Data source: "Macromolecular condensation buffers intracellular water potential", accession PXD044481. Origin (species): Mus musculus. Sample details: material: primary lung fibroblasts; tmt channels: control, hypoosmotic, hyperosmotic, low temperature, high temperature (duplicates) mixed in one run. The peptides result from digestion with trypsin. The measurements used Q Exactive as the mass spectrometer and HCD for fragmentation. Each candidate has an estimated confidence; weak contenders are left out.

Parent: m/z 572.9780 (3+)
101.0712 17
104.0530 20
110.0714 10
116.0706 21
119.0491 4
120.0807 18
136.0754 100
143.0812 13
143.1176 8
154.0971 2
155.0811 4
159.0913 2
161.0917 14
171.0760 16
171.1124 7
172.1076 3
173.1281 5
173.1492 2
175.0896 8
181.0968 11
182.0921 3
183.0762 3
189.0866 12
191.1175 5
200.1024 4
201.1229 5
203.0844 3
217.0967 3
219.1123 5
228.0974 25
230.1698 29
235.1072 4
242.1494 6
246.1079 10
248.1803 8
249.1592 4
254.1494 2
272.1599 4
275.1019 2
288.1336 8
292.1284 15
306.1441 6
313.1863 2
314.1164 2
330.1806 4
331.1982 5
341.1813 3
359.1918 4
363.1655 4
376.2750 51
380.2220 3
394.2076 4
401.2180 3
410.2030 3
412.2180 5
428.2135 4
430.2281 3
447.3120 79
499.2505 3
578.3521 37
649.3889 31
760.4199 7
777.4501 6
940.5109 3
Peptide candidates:
1) STGLAFSLYQAMAK[+229.1629], very strong, 99%
Modified residues: a TMT 6/10/11-plex tag on K14
Precursor mass error: +0.1 ppm
Explained intensity: 84%
Cleavages seen: 10 of 13
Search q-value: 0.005
Peak labels: 376.2750 y1 | 447.3120 y2 | 578.3521 y3 | 649.3889 y4 | 777.4501 y5 | 940.5109 y6 | 189.0866 b2 | 246.1079 b3 | 359.1918 b4 | 430.2281 b5 | 760.4199 y5-NH3 | 171.0760 b2-H2O | 228.0974 b3-H2O | 341.1813 b4-H2O | 412.2180 b5-H2O | 161.0917 a2 | 331.1982 a4 | 143.1176 internal GL-CO | 171.1124 internal GL | 172.1076 internal QA-CO | 173.1281 internal SL-CO | 175.0896 internal AM-CO | 191.1175 internal AF-CO | 200.1024 internal QA | 201.1229 internal SL | 203.0844 internal AM | 217.0967 internal FS-H2O | 219.1123 internal AF | 235.1072 internal FS | 242.1494 internal GLA | 254.1494 internal TGL-H2O | 272.1599 internal TGL | 288.1336 internal AFS-H2O | 292.1284 internal YQ | 306.1441 internal AFS | 363.1655 internal YQA | 101.0712 Imm-Q | 104.0530 Imm-M | 120.0807 Imm-F | 136.0754 Imm-Y | 230.1698 cleaved tag